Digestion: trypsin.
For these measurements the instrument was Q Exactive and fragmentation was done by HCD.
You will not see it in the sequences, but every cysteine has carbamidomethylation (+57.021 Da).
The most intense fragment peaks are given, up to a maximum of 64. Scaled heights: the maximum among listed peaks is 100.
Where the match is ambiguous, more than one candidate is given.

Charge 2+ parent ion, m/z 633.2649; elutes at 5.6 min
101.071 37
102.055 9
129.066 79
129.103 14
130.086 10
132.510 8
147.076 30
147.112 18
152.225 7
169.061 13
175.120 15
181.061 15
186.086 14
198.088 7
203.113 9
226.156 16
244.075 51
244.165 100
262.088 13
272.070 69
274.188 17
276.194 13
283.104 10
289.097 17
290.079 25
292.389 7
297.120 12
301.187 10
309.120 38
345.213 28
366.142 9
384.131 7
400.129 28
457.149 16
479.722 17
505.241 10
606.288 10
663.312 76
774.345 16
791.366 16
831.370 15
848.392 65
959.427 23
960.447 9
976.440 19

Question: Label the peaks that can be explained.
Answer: 147.112 y1, 244.165 y2, 345.213 y3, 505.241 y4, 606.288 y5, 663.312 y6, 791.366 y7, 848.392 y8, 976.440 y9, 290.079 b2, 129.103 y1-H2O, 130.086 y1-NH3, 226.156 y2-H2O, 774.345 y7-NH3, 831.370 y8-NH3, 959.427 y9-NH3, 479.722 y9-H2O²⁺, 272.070 b2-H2O, 400.129 b3-H2O, 457.149 b4-H2O, 102.055 a1, 262.088 a2, 186.086 internal-QG, 289.097 internal-CQ, 101.071 Imm-Q

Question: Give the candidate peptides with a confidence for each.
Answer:
- ECQGQGTCTPK 99%